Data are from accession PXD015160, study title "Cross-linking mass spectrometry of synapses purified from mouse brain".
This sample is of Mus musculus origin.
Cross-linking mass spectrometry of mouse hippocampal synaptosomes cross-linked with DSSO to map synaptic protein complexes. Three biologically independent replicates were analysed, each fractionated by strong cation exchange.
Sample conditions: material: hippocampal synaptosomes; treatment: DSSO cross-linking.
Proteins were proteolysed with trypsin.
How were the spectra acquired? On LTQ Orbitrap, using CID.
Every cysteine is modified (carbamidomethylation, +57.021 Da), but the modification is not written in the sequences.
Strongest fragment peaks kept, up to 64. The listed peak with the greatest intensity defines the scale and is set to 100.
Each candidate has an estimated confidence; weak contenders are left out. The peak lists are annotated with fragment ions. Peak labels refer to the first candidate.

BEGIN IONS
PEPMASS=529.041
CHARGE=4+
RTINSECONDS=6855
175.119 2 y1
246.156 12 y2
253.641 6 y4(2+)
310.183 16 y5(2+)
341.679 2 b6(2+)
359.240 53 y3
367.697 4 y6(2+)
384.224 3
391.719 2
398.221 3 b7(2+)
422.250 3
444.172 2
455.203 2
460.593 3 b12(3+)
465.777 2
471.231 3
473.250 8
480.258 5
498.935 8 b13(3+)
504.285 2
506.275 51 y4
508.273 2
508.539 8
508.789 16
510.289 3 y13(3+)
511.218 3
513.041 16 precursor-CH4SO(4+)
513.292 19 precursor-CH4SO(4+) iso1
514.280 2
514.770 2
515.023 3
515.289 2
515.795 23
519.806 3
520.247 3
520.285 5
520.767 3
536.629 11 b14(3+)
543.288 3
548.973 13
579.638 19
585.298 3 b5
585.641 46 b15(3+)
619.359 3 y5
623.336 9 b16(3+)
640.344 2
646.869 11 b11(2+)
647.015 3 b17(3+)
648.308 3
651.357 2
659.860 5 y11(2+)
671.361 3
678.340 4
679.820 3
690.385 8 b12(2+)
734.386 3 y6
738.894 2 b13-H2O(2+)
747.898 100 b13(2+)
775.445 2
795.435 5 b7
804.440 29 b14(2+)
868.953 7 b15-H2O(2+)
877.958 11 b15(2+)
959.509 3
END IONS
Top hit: LREEGPIIRDISDLM[Oxidation]LAR [99%]
Modifications: oxidation on M15
Cleavages seen: 10 of 17
Protein: Rho guanine nucleotide exchange factor 11 (Arhgef11, Q68FM7)
Position in protein: 829-846
Precursor neutral mass: 2112.135 Da